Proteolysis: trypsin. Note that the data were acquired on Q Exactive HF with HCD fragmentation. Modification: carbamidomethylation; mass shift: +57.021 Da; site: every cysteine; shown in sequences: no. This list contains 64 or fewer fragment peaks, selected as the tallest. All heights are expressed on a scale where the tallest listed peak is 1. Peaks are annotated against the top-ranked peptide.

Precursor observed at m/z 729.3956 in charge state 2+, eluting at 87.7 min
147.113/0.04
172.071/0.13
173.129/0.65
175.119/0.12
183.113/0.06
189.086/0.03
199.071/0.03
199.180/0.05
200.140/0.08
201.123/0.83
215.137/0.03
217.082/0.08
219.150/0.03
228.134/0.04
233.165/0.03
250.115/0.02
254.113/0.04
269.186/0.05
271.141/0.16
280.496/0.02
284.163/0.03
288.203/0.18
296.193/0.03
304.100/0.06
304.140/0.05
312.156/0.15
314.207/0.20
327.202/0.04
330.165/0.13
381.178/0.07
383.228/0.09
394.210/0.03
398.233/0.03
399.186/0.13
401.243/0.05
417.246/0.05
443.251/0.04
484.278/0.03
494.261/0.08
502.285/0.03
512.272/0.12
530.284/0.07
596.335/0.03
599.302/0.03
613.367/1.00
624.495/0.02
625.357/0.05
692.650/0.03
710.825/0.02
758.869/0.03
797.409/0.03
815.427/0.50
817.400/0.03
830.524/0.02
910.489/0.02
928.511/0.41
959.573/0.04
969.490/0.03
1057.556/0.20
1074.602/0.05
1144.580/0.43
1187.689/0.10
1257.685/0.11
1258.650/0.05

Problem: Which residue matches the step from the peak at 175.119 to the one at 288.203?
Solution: A gap of 113.084 fits leucine or isoleucine (L/I), residue mass 113.084.

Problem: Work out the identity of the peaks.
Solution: y1 +R at 175.119; y2 +L at 288.203; y3 +E at 417.246; y5 +PV at 613.367; y7 +SD at 815.427; y8 +L at 928.511; y9 +E at 1057.556; y10 +S at 1144.580; b2 +SL at 201.123; b3 +L at 314.207; b4 +S at 401.243; b5 +E at 530.284; y5-NH3 at 596.335; y7-H2O at 797.409; b2-H2O at 183.113; b3-H2O at 296.193; b4-H2O at 383.228; b5-H2O at 512.272; b6-H2O at 625.357; a2 at 173.129; a5 at 502.285; internal-SE-CO at 189.086; internal-SE-H2O at 199.071; internal-SE at 217.082; internal-DPV at 312.156; internal-LSE at 330.165; internal-SDPV at 399.186; internal-LLSE at 443.251

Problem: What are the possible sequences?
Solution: SLLSELSDPVELR - confident